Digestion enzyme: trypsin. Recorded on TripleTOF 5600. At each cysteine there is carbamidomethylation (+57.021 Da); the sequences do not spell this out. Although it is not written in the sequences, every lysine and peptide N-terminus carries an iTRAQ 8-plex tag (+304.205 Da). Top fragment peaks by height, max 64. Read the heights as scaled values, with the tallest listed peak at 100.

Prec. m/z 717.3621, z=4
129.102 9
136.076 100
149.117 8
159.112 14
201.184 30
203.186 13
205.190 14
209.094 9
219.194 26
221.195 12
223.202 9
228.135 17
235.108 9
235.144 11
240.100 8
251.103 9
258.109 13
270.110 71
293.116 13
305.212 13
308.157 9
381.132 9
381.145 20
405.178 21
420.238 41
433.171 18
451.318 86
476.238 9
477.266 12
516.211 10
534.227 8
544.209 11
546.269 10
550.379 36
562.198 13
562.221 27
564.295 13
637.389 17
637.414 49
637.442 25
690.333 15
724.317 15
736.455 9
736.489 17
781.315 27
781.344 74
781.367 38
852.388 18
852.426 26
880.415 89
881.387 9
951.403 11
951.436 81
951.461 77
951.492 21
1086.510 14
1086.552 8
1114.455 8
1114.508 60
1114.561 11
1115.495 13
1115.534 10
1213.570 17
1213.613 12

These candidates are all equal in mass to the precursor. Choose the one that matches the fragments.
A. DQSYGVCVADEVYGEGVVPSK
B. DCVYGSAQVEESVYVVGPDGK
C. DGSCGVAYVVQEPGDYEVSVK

C - DGSCGVAYVVQEPGDYEVSVK. Count the b and y ions that match: 4 for A, 2 for B and 13 for C.

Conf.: 99%
Annotated peaks: Imm-Y = 136.076 | int(VQ) = 228.135 | int(AY) = 235.108 | int(QE-H2O) = 240.100 | int(QE) = 258.109 | int(PGD) = 270.110 | whole tag = 305.212 | b1+ = 420.238 | int(PGDY) = 433.171 | y1+ = 451.318 | b2+ = 477.266 | y2+ = 550.379 | b3+ = 564.295 | y3+ = 637.414 | b4+ = 724.317 | y4+ = 736.489 | b5+ = 781.344 | b6+ = 880.415 | b7+ = 951.461 | b8+ = 1114.508 | b9+ = 1213.570